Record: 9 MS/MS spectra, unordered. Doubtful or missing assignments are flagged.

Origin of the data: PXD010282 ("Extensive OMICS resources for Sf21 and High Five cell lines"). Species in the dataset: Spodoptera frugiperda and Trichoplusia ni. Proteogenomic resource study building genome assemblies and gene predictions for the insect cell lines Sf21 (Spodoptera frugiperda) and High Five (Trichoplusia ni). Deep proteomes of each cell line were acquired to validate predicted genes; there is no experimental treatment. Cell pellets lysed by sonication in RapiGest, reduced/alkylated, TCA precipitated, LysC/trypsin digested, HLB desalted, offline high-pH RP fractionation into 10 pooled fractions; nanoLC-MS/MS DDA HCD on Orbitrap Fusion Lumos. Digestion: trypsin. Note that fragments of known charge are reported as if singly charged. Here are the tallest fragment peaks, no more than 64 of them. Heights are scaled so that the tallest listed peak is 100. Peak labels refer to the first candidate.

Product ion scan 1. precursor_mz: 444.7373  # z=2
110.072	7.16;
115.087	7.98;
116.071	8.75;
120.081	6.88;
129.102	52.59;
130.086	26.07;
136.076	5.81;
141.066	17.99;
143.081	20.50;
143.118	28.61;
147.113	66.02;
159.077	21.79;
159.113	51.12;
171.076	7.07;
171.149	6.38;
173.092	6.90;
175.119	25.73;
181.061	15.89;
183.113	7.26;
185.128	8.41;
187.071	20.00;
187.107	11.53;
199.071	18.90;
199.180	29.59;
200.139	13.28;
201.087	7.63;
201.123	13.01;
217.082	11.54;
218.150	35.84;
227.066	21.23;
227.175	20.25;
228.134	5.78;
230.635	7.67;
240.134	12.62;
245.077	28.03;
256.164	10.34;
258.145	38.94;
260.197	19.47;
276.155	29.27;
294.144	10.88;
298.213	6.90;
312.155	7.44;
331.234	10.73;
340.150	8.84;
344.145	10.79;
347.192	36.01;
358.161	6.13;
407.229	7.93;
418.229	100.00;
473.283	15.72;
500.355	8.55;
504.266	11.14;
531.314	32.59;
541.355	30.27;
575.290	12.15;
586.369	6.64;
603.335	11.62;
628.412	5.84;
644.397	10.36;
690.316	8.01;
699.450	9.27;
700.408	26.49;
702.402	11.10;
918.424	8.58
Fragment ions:
  129.102 y1-H2O
  130.086 y1-NH3
  147.113 y1
  217.082 a2
  227.066 b2-H2O
  245.077 b2
  256.164 int IAA
  258.145 y2-H2O
  276.155 y2
  298.213 int LIA
  340.150 b3-H2O
  347.192 y3
  358.161 b3
  418.229 y4
  531.314 y5
  644.397 y6
Peptide: EDLIAAEK (0.98)
Modified residues: none
Calculated monoisotopic mass: 887.4600 Da
Share of listed intensity explained: 42%
Bonds covered: 6 of 7
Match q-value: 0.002

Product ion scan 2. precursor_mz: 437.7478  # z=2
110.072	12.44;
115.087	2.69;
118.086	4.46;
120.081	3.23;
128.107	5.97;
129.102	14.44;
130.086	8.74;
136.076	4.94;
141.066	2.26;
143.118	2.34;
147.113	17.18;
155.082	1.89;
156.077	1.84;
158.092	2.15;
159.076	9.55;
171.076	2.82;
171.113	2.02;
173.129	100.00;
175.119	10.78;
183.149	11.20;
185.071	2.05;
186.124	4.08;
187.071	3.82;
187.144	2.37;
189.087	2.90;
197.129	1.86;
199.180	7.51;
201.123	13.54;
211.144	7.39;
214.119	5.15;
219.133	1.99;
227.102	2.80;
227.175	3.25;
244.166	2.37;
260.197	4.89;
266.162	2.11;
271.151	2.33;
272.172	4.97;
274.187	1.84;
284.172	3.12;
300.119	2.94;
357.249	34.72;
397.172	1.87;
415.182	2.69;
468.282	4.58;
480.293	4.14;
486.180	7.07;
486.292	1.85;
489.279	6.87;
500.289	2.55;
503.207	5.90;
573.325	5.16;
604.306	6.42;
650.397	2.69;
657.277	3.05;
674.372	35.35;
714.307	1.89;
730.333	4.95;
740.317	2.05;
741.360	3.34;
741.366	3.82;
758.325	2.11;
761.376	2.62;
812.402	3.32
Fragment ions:
  129.102 y1-H2O
  130.086 y1-NH3
  147.113 y1
  171.076 int TS-H2O
  173.129 a2
  183.149 int PI-CO
  189.087 int TS
  201.123 b2
  211.144 int PI
  227.102 int EP
  260.197 y2
  357.249 y3
  415.182 int TSEP
  468.282 y4-H2O
  486.292 y4
  573.325 y5
  674.372 y6
Peptide: SITSEPIK (0.98)
Modified residues: none
Calculated monoisotopic mass: 873.4807 Da
Share of listed intensity explained: 60%
Bonds covered: 6 of 7
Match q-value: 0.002

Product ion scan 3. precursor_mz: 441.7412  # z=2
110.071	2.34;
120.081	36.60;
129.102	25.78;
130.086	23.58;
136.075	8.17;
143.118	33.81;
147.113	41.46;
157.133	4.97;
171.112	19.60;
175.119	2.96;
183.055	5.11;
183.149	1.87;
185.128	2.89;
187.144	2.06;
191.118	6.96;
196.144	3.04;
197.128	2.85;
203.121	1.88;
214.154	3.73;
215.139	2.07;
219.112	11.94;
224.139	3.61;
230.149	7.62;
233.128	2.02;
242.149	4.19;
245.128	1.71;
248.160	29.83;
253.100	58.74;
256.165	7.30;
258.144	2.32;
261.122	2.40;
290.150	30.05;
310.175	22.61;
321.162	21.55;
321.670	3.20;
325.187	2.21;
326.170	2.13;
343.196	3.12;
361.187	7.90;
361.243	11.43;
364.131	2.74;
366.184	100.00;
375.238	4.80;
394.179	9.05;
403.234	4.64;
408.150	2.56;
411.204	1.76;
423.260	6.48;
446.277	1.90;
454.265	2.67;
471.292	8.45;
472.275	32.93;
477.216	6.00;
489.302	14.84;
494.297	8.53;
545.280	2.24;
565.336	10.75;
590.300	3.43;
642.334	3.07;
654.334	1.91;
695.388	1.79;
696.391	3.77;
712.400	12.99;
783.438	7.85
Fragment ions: -
Peptide: unassigned

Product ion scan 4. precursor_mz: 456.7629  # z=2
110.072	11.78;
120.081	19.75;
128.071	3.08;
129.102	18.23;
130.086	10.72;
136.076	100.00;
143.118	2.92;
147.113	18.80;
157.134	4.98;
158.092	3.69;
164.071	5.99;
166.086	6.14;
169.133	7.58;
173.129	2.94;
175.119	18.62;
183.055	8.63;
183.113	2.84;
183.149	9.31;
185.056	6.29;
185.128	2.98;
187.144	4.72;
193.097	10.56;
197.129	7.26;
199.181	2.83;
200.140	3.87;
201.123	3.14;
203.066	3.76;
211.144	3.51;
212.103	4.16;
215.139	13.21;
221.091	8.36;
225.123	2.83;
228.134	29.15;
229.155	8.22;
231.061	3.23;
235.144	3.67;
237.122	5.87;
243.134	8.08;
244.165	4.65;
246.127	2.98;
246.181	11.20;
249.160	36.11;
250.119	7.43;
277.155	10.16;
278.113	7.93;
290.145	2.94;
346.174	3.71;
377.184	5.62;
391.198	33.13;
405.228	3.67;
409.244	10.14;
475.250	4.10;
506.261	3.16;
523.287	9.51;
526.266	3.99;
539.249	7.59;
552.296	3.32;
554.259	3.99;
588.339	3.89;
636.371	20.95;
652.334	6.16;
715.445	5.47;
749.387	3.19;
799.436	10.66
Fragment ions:
  129.102 y1-H2O
  130.086 y1-NH3
  136.076 immonium Y
  147.113 y1
  200.140 int LN-CO
  228.134 int LN
  229.155 y2-NH3
  246.181 y2
  249.160 a2
  250.119 int NY-CO
  277.155 b2
  278.113 int NY
  377.184 int NYV
  391.198 int YLN
  409.244 y3
  506.261 y4-NH3
  523.287 y4
  554.259 int YLNY
  636.371 y5
  749.387 b6-NH3
  799.436 y6
Peptide: LYLNYVK (0.98)
Modified residues: none
Calculated monoisotopic mass: 911.5117 Da
Share of listed intensity explained: 59%
Bonds covered: 6 of 6
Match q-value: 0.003

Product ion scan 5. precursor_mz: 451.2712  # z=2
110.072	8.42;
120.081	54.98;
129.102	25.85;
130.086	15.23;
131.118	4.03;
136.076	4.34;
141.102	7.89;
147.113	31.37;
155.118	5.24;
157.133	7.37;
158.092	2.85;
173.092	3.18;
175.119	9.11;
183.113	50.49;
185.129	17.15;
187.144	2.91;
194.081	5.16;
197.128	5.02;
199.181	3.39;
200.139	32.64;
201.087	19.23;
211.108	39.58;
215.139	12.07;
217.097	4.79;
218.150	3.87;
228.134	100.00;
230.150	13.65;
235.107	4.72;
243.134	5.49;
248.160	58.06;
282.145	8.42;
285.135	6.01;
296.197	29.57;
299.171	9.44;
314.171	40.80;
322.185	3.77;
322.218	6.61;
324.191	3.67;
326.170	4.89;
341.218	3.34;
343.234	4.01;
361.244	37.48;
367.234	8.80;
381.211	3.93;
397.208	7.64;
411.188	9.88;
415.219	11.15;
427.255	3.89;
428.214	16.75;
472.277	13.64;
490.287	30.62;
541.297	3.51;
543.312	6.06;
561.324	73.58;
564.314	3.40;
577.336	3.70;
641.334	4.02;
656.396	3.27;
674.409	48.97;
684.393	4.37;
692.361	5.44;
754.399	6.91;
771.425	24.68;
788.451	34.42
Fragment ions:
  129.102 y1-H2O
  130.086 y1-NH3
  147.113 y1
  157.133 int IA-CO
  173.092 int AE-CO
  185.129 int IA
  187.144 int LT-CO
  197.128 int LT-H2O
  200.139 a2
  201.087 int AE
  211.108 b2-NH3
  215.139 int LT
  228.134 b2
  230.150 y2-H2O
  243.134 int EL
  248.160 y2
  299.171 int NIA
  314.171 int IAE
  324.191 b3-NH3
  341.218 b3
  343.234 y3-H2O
  361.244 y3
  415.219 int AELT
  427.255 int IAEL
  428.214 int NIAE
  472.277 y4-H2O
  490.287 y4
  541.297 b5
  543.312 y5-H2O
  561.324 y5
  656.396 y6-H2O
  674.409 y6
  771.425 y7-NH3
  788.451 y7
Peptide: LNIAELTK (0.99)
Modified residues: none
Calculated monoisotopic mass: 900.5280 Da
Share of listed intensity explained: 73%
Bonds covered: 7 of 7
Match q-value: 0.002

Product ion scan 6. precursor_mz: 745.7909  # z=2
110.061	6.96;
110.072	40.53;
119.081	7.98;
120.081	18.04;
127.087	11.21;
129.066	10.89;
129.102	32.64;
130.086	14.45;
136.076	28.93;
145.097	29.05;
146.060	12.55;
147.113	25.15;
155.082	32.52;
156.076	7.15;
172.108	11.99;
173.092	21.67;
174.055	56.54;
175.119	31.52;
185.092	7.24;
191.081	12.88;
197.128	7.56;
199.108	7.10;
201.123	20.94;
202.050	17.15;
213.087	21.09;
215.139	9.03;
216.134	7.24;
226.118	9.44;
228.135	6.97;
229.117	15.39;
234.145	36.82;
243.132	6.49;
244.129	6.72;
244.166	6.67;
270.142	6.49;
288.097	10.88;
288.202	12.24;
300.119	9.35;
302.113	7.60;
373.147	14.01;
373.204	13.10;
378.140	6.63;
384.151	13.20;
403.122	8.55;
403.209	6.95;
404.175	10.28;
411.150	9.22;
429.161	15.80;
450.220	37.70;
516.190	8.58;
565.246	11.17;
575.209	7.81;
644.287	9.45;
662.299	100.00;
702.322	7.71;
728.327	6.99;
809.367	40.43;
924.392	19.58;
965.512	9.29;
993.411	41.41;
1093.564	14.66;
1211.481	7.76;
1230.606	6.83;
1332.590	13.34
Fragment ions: -
Peptide: unidentified

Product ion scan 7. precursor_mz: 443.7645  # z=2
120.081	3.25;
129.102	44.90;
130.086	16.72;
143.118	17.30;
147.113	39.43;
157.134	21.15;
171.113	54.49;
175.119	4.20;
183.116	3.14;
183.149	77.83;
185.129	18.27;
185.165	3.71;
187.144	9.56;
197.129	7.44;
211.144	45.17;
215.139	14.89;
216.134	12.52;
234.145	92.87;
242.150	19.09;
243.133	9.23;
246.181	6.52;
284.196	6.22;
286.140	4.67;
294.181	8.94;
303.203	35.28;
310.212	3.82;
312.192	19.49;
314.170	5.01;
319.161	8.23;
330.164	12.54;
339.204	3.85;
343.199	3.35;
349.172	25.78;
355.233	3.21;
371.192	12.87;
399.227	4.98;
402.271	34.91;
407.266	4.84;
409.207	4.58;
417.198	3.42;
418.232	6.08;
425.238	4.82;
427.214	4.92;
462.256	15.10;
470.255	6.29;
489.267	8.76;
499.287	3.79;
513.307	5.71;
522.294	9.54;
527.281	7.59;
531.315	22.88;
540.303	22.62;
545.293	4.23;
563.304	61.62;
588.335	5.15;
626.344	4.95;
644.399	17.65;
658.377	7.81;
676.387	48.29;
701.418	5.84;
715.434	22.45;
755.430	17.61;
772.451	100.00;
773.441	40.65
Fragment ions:
  129.102 y1-H2O
  130.086 y1-NH3
  147.113 y1
  183.149 a2
  187.144 int LT-CO
  197.129 int LT-H2O
  211.144 b2
  215.139 int LT
  216.134 y2-H2O
  234.145 y2
  294.181 int PLT-H2O
  312.192 int PLT
  330.164 int TID
  349.172 y3
  407.266 b4-H2O
  417.198 int TIDS
  462.256 y4
  540.303 int PLTID
  545.293 y5-H2O
  563.304 y5
  658.377 y6-H2O
  676.387 y6
  755.430 y7-H2O
  773.441 y7
Peptide: LPLTIDSK (0.99)
Modified residues: none
Calculated monoisotopic mass: 885.5171 Da
Share of listed intensity explained: 55%
Bonds covered: 7 of 7
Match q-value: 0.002

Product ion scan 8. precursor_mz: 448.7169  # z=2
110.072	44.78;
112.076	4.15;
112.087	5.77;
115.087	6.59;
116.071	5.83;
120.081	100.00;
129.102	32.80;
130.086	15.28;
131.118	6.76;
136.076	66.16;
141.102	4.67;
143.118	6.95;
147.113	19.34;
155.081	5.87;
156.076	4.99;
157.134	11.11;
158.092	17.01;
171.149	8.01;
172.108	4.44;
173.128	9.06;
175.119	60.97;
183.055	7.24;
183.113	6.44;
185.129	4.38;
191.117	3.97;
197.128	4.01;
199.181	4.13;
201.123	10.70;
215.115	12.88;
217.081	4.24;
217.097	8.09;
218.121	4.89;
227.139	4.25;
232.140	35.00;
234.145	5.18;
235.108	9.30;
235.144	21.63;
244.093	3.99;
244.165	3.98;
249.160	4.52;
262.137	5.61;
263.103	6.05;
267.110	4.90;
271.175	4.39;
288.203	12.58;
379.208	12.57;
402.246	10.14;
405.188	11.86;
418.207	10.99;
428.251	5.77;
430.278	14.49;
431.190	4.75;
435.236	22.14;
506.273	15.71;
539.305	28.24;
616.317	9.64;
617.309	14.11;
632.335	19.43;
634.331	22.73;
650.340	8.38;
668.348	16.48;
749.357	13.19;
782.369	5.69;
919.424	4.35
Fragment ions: -
Peptide: none found

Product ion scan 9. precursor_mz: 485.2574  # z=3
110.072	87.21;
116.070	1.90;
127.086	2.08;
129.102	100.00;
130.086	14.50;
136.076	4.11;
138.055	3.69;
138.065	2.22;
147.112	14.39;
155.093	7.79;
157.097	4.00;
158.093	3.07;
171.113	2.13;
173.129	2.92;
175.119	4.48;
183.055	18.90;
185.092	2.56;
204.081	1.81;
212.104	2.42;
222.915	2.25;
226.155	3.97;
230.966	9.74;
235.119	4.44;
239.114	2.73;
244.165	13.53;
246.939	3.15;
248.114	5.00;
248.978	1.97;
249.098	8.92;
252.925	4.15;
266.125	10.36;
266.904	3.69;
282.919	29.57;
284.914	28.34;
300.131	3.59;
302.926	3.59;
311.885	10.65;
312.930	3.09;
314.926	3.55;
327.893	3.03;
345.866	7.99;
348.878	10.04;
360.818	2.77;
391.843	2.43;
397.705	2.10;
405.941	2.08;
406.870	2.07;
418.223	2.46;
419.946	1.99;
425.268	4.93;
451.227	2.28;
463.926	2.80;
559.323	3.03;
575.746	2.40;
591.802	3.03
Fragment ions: -
Peptide: no reliable match